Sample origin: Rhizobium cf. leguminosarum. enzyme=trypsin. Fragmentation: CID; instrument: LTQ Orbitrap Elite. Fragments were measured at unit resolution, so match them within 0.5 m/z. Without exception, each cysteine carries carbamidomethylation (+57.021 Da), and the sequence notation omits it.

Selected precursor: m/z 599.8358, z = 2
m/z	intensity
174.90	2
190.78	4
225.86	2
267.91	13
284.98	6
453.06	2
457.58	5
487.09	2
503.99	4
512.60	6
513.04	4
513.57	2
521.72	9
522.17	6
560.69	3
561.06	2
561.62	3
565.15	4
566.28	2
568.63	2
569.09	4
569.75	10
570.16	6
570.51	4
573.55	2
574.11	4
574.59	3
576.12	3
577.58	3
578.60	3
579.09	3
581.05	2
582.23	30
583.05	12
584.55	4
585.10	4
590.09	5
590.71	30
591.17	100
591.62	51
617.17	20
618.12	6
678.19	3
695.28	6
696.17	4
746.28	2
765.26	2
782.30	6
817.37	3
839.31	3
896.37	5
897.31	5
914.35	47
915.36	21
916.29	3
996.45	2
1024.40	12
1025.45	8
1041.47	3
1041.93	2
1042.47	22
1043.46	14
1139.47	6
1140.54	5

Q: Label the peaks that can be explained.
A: {"174.90": "y1", "267.91": "b2-NH3", "457.58": "y9++", "487.09": "y5-NH3", "521.72": "y10++", "565.15": "b5-NH3", "566.28": "b5-NH3 M+1", "582.23": "b5", "583.05": "b5 M+1", "591.17": "precursor-H2O++", "591.62": "precursor-NH3++", "617.17": "y6", "618.12": "y6 M+1", "678.19": "b6-NH3", "695.28": "b6", "696.17": "b6 M+1", "746.28": "y7", "765.26": "b7-NH3", "782.30": "b7", "817.37": "y8", "839.31": "b8", "897.31": "y9-NH3", "914.35": "y9", "915.36": "y9 M+1", "996.45": "a10", "1024.40": "b10", "1042.47": "y10", "1043.46": "y10 M+1"}

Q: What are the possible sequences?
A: RKPAELSGGQR (very strong)

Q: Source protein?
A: Multiple sugar transport system ATP-binding protein (GGE16_002035, A0AAE2MJ32, Rhizobium leguminosarum), residues 137 to 147; the same sequence is also encoded elsewhere (other genes: 17).

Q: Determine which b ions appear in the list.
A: b5, b6, b7, b8 and b10.